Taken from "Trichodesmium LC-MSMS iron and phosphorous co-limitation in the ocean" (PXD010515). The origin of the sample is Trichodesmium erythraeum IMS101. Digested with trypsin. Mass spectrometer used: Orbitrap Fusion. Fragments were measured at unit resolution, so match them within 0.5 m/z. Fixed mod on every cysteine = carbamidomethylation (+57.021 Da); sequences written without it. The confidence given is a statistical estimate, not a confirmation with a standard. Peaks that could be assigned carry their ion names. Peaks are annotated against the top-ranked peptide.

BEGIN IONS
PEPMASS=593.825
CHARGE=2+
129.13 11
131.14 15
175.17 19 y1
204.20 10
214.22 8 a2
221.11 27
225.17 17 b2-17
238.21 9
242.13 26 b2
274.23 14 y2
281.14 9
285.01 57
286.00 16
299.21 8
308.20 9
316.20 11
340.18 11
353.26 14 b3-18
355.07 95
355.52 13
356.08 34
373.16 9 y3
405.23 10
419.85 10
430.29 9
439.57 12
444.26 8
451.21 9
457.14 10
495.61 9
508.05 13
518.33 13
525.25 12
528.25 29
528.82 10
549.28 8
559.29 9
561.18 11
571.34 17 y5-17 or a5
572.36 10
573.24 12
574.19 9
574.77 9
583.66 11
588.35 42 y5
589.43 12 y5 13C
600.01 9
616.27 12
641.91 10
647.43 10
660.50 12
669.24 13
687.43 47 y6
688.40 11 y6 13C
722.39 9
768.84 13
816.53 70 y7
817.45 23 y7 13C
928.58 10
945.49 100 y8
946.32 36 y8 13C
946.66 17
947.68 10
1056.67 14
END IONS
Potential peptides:
1. LQEEVNTVVR	0.99
Modifications: none | Backbone bonds with an ion: 7 of 9 | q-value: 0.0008 | Protein's organism: Trichodesmium erythraeum | Stretches of unproven order: L1-Q2, N6-T7